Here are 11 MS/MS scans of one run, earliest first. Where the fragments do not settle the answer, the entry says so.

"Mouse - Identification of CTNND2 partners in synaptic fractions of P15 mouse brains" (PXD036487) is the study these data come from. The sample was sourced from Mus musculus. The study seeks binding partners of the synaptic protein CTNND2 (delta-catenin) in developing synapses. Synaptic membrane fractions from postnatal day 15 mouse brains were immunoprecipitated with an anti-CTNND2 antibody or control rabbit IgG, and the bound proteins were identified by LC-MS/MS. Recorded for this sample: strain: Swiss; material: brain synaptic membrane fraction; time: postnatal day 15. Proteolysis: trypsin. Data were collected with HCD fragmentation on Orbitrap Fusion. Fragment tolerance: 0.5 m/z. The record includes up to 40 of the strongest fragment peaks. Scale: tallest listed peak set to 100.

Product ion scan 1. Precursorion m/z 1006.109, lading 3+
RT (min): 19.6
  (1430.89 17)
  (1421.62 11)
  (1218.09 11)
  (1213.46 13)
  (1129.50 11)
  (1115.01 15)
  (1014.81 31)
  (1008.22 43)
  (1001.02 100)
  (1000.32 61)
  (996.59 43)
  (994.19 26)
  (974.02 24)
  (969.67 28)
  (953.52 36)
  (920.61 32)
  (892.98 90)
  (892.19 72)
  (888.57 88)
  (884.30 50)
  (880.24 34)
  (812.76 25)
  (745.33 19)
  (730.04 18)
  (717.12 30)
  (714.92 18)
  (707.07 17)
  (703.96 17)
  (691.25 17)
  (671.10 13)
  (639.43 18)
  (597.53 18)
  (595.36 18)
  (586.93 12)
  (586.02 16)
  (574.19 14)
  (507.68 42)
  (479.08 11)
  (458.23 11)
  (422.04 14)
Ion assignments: parent-H2O+++ at 1000.32, y18++ at 884.30, b23++ at 953.52, y21++ at 969.67, b15++ at 597.53, b33++ at 1421.62
Best match: AAFGGSGGRGSSSGGGYSSGSSSYGSGGRQSGSR
Probability: 60%
Neutral mass: 3015.305 Da

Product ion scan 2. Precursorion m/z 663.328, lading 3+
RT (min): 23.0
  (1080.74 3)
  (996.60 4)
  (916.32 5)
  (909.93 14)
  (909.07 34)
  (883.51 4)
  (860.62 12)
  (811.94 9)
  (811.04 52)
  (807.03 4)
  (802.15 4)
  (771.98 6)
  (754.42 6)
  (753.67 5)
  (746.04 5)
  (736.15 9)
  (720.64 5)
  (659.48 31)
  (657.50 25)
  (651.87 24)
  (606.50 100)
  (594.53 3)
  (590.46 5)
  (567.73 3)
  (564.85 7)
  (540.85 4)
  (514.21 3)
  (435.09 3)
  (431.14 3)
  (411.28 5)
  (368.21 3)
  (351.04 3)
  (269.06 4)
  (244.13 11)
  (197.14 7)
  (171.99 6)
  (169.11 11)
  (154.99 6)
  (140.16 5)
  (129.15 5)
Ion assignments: y18+++ at 606.50, y16++ at 811.04, y18++ at 909.07, y13++ at 659.48, parent-H2O+++ at 657.50, y17++ at 860.62, y2 at 244.13, b2 at 171.99, b2-NH3 at 154.99, y1-H2O at 129.15, b3 at 269.06, b4 at 368.21
Best match: GNPVNSTRVDTGATGSTEPK
Probability: 90%
Share of listed intensity explained: 63%
Neutral mass: 1986.962 Da
Residues whose order the peaks leave open: G1-N2, N5-T7, R8-E18, P19-K20

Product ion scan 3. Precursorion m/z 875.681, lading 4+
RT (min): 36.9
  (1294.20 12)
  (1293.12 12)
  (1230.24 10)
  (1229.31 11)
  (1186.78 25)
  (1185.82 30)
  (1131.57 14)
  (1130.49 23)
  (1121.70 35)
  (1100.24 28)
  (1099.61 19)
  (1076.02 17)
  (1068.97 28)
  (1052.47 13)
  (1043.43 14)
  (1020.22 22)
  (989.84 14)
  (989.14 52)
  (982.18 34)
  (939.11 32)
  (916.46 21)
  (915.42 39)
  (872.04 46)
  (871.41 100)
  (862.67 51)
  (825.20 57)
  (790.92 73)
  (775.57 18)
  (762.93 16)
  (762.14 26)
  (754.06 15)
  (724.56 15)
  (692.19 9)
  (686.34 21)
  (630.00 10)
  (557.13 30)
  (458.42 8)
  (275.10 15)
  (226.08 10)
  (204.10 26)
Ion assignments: parent-H2O++++ at 871.41, b22+++ at 790.92, b18++ at 989.14, b24+++ at 862.67, y10 at 915.42, b21++ at 1121.70, b27+++ at 982.18, b26+++ at 939.11, y7 at 557.13, b22++ at 1185.82, y2 at 204.10, y12 at 1130.49, y10 isotope at 916.46, y8 at 686.34, b32+++ at 1099.61, b31+++ at 1076.02, b20+++ at 724.56, y3 at 275.10, y12 isotope at 1131.57, y11 at 1043.43, b30+++ or y21-NH3++ at 1052.47, b24++ at 1293.12, b23++ at 1229.31, b3 at 226.08, y13++ at 630.00, b19+++ at 692.19, y10++ at 458.42
Best match: AGPAWMVTRSEGHEEKPLPPAQSQTQEGGPAAGK
Probability: 90%
Share of listed intensity explained: 70%
Neutral mass: 3498.695 Da
Residues whose order the peaks leave open: A1-P3, A4-L18, T25-Q26, G28-A31, G33-K34

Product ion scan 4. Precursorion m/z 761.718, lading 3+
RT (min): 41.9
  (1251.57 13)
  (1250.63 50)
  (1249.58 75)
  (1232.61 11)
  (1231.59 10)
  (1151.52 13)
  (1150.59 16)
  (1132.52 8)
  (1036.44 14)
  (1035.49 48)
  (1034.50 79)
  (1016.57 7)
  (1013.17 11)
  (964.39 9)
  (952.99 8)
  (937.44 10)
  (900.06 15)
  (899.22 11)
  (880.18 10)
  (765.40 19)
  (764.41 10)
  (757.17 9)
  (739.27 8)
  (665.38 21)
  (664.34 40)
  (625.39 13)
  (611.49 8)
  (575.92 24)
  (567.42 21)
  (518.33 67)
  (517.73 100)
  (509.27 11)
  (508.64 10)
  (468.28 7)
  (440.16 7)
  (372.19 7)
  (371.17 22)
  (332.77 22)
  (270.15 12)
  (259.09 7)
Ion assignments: y10++ at 517.73, y10 at 1034.50, b13 at 1249.58, b13 isotope at 1250.63, y10 isotope at 1035.49, y6 at 664.34, b12++ at 575.92, y6++ at 332.77, y6 isotope at 665.38, y11++ or y5 at 567.42, y7 at 765.40, b12 at 1150.59, b13++ at 625.39, b12 isotope at 1151.52, b13-NH3 at 1232.61, y21++ at 1013.17, y9 at 937.44, b13-H2O at 1231.59, b10-H2O at 964.39, b7 at 739.27, b12-H2O at 1132.52, b2 at 259.09, b5-H2O at 468.28, y10-H2O at 1016.57
Best match: EEAGVPRGEGPAVPGDTPPPTPR
Probability: 90%
Share of listed intensity explained: 73%
Neutral mass: 2282.132 Da
Residues whose order the peaks leave open: A3-R7, G8-A12, G15-D16, P18-R23

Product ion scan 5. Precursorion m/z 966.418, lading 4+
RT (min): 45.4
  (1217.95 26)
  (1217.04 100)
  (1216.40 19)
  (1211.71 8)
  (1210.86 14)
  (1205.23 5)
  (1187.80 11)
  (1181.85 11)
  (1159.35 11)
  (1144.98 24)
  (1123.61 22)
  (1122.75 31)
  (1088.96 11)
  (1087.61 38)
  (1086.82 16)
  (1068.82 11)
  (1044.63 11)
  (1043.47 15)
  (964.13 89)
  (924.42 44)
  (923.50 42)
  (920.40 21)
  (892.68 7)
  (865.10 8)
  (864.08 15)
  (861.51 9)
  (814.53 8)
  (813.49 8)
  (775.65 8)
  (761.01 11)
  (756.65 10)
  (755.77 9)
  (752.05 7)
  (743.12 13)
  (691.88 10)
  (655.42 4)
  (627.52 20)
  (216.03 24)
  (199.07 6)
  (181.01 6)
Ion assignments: y21++ at 1122.75, b2 at 216.03, y12++ at 627.52, y20++ at 1086.82, y16++ at 864.08, y10 or y19++ at 1043.47, b13++ at 761.01, b19++ or y29+++ at 1068.82, y32+++ at 1187.80, y13++ at 691.88, y15++ at 813.49, b2-NH3 at 199.07
Best match: SQSELDDQHDYDSVASDEDTDQEPLPSAGATRNNR
Probability: 90%
Share of listed intensity explained: 23%
Neutral mass: 3861.643 Da
Residues whose order the peaks leave open: S1-Q2, E4-S13, S16-D19, D21-Q22, P24-R35

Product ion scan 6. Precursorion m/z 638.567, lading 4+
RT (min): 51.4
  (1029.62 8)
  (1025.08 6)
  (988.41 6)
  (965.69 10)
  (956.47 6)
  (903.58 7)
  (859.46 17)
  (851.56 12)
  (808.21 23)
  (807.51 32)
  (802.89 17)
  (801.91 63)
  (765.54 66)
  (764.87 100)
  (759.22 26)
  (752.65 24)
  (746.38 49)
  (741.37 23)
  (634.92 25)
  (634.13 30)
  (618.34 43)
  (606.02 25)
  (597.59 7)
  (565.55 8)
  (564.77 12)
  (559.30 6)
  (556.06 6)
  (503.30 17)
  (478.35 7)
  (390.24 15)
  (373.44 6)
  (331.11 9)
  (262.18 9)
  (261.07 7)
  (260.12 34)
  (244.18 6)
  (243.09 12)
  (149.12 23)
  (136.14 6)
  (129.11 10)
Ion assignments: y19+++ at 764.87, y6 at 746.38, y5 at 618.34, b2 at 260.12, y20+++ at 807.51, parent-H2O++++ at 634.13, y15+++ at 606.02, y18+++ at 741.37, y7 at 859.46, y4 at 503.30, y3 at 390.24, b2-NH3 at 243.09, y14++ at 851.56, y16++ at 965.69, b3 at 331.11, y2 at 262.18, y17++ at 1029.62, b15++ at 903.58, y8 at 988.41, b17++ at 1025.08, Imm-Y at 136.14, y16-H2O++ at 956.47
Best match: MQAYQDIKAKEEQELQDIQSR
Probability: 99%
Share of listed intensity explained: 58%
Neutral mass: 2550.239 Da
Residues whose order the peaks leave open: K8-Q13, S20-R21

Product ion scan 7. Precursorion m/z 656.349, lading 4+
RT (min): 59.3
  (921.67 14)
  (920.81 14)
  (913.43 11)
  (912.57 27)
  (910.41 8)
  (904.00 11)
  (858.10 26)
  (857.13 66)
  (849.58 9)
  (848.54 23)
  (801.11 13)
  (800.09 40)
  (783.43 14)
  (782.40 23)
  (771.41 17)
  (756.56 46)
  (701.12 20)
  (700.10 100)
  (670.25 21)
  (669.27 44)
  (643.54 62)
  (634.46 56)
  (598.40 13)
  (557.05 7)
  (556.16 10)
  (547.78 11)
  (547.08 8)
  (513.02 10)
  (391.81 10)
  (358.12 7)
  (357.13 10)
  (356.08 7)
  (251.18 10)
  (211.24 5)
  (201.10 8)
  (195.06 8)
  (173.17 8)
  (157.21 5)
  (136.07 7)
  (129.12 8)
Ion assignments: y11++ at 700.10, y14++ at 857.13, y10++ at 643.54, y12++ at 756.56, b6 or b12++ at 669.27, y13++ at 800.09, b7 at 782.40, b7 isotope at 783.43, y15++ at 920.81, b5 at 598.40, b7++ at 391.81, b9++ at 513.02, b10++ at 556.16, b2 at 251.18, b8 at 910.41, y1-H2O at 157.21
Best match: IHAEFALQNSLLAQEEQRQLQR
Probability: 90%
Share of listed intensity explained: 58%
Neutral mass: 2621.367 Da
Residues whose order the peaks leave open: I1-H2, A3-F5, A6-L7, A13-R22

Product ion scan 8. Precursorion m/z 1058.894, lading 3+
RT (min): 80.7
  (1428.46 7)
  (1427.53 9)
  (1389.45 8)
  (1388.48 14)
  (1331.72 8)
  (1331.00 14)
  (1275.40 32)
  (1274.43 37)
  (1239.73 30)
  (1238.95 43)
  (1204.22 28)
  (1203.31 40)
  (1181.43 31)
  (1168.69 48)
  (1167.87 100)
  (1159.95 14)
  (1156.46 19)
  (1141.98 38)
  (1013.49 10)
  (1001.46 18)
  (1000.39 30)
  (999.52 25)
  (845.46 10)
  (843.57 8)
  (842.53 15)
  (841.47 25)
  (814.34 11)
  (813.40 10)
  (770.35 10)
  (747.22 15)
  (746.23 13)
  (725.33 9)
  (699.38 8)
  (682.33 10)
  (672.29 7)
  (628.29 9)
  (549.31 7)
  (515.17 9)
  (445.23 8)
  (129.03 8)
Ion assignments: y23++ or b24++ at 1167.87, y25++ at 1238.95, y24++ at 1203.31, y26++ at 1274.43, y8 or b9 at 841.47, y27++ at 1331.00, y28++ at 1388.48, a9 at 813.40, y10 at 1013.49, b8 at 770.35, b7-NH3 at 682.33, b5 at 515.17, b6 at 628.29, b7 at 699.38, y4 at 445.23, y1-H2O at 129.03
Best match: VDNADLAAAPGLEQVKEAGVVNGDPVSLGIQK
Probability: 90%
Share of listed intensity explained: 45%
Neutral mass: 3173.660 Da
Residues whose order the peaks leave open: V1-A4, A9-N22, G23-L28, G29-K32

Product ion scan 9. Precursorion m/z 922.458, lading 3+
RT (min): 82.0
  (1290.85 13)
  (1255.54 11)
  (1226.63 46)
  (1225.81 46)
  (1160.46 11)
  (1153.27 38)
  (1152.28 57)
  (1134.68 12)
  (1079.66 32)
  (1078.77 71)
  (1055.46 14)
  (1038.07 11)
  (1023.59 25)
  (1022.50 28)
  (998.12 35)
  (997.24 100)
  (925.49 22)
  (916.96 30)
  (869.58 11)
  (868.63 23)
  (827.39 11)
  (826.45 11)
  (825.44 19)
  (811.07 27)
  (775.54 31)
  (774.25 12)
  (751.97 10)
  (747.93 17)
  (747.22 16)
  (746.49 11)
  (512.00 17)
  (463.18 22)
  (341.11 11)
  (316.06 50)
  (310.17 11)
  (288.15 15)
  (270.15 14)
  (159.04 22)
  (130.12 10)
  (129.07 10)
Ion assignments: y20++ at 997.24, y21++ at 1078.77, y22++ at 1152.28, b2 at 316.06, y23++ at 1225.81, y15++ at 775.54, y9 at 1022.50, y16++ at 811.07, y17++ at 868.63, Imm-W at 159.04, y8 at 925.49, b3 at 463.18, a2 at 288.15, y3-H2O at 341.11
Best match: WEFFYGSLDAPSSGAKPPEQVLPSR
Probability: 90%
Share of listed intensity explained: 53%
Neutral mass: 2764.352 Da
Residues whose order the peaks leave open: W1-E2, G6-L8, P11-K16, P18-R25

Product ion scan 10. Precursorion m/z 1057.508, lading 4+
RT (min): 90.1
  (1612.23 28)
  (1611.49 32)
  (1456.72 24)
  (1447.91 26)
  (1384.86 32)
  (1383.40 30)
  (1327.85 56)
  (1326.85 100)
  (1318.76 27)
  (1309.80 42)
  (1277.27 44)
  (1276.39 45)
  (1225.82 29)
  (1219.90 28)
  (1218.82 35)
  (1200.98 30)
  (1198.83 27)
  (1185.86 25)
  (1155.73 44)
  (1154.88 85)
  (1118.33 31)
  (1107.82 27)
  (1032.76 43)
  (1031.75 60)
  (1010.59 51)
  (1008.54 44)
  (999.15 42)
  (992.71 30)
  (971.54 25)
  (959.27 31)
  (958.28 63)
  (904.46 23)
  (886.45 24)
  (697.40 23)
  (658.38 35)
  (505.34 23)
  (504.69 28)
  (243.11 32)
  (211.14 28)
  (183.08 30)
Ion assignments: y24++ at 1326.85, y21++ at 1154.88, y18++ at 958.28, y19++ at 1031.75, y23++ at 1276.39, y22++ at 1218.82, b2 at 243.11, y25++ at 1383.40, y29++ at 1612.23, y26++ at 1447.91, y32+++ or b21++ at 1185.86, b8-NH3 at 886.45
Best match: NQDDSLTETDTLEITDQDMFGDVSTSLVVPEKVKTPMK
Probability: 90%
Share of listed intensity explained: 37%
Neutral mass: 4226.003 Da
Residues whose order the peaks leave open: N1-Q2, D3-T9, D10-L12, D18-M19, G21-K38

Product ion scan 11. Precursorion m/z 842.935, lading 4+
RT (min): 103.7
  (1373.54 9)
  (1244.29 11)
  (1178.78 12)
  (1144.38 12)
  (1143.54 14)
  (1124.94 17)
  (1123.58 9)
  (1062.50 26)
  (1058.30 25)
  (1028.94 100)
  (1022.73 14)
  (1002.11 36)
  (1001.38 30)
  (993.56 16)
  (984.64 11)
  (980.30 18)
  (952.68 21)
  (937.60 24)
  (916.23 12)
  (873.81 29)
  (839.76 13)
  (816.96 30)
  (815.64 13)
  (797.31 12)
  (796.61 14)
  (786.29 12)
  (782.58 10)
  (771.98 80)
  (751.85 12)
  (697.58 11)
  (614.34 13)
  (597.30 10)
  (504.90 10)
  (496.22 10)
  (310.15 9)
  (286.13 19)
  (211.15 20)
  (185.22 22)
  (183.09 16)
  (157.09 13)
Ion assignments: y26+++ at 1028.94, y13++ at 816.96, y16++ at 1001.38, y14++ at 873.81, y27+++ at 1062.50, y17++ at 1058.30, y15++ at 937.60, b2 at 185.22, b3 at 286.13, y19++ at 1143.54, a2 or y1-H2O at 157.09, y20++ at 1178.78, y20+++ at 786.29, y21++ at 1244.29, b5 at 496.22, b11-H2O at 1123.58, y23++ at 1373.54
Best match: ALTPLQEEMAGLLQQIEVERSLYSDHELR
Probability: 90%
Share of listed intensity explained: 50%
Neutral mass: 3367.711 Da
Residues whose order the peaks leave open: A1-L2, P4-L5, G11-L12, E17-R29